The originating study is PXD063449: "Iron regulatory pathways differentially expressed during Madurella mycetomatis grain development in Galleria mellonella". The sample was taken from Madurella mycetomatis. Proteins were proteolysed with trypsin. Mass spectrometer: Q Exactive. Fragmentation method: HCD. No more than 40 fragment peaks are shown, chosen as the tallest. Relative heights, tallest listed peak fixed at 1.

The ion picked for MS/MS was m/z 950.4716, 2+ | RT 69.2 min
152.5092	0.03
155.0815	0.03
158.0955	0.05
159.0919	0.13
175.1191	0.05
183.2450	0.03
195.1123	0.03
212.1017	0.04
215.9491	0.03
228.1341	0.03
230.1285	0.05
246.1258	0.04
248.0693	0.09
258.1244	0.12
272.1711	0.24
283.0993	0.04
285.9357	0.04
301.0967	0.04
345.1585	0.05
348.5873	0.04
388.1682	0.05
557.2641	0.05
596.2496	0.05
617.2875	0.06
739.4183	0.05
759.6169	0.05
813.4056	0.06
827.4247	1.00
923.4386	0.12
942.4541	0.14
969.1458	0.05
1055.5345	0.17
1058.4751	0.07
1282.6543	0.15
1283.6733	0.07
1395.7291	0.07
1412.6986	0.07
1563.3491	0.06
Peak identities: 175.1191 [y1 +R] | 272.1711 [y2 +P] | 617.2875 [y5 +SEE] | 827.4247 [y7 +PI] | 942.4541 [y8 +D] | 1055.5345 [y9 +I] | 1282.6543 [y11 +NI] | 1395.7291 [y12 +I] | 258.1244 [b2 +WA] | 345.1585 [b3 +S] | 158.0955 [y1-NH3] | 813.4056 [y14-NH3^2] | 230.1285 [a2] | 228.1341 [int. IN] | 248.0693 [int. SC[Carbamidomethyl]] | 159.0919 [imm. W]
Proposed peptides:
- WASC[Carbamidomethyl]INIIDPISEEPR - 99%
Modified residues: carbamidomethylation on C4 | Calculated mass: 1898.9196 Da | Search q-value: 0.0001 | Protein: Pre-mRNA-splicing factor RSE1 (MMYC01_207058, A0A175VYQ0) | Neutral mass: 1898.929 Da | Order not shown by the fragments: W1-A2, N6-I7, P10-I11, S12-E14